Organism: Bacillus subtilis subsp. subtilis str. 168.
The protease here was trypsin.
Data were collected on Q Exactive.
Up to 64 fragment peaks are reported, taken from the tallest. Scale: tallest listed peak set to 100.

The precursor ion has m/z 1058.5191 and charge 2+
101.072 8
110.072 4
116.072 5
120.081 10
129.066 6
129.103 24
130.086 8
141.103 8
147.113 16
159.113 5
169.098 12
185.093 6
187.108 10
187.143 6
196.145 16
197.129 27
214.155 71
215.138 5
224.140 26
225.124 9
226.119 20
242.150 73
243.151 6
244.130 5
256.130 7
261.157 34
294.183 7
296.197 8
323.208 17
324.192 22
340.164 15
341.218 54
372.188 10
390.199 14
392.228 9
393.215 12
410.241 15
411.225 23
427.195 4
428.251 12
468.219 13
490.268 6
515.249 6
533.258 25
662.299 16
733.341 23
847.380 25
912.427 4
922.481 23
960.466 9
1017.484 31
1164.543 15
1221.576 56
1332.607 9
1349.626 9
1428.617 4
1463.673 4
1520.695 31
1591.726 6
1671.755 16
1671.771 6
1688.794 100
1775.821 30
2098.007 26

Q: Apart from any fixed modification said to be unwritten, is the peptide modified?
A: Yes, list methylation on E17.

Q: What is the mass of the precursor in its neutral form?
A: (m/z − 1.00728) × 2 = 2115.024 Da.

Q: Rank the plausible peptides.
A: QLVSPAGNQGFGLNAEE[Methyl]ENK, probability 90%

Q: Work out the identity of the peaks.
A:
1688.794 y16
242.150 b2
214.155 a2
1221.576 y11
341.218 b3
261.157 y2
1520.695 y14
1017.484 y9
1775.821 y17
224.140 b2-H2O
533.258 y4
847.380 y7
129.103 y1-H2O
411.225 b4-NH3
733.341 y6
324.192 b3-NH3
226.119 int(PAG)
323.208 b3-H2O
147.113 y1
662.299 y5
1671.755 y16-NH3
1164.543 y10
340.164 int(PAGN)
410.241 b4-H2O
390.199 y3
468.219 int(PAGNQ)
169.098 int(PA)
428.251 b4
120.081 Imm-F
372.188 y3-H2O
187.108 int(VS)
1332.607 y12-NH3
225.124 b2-NH3
1349.626 y12
960.466 y8
141.103 int(PA-CO)
130.086 y1-NH3
101.072 a1
256.130 int(SPA)
1591.726 y15
129.066 int(AG)
185.093 int(SP)
515.249 y4-H2O
244.130 y2-NH3
159.113 int(VS-CO)
1463.673 y13

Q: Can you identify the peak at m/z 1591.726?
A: m/z 1591.726, ion y15, the last 15 residues (AGNQGFGLNAEEENK), charge 1+.

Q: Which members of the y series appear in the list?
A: y1, y2, y3, y4, y5, y6, y7, y8, y9, y10, y11, y12, y13, y14, y15, y16 and y17.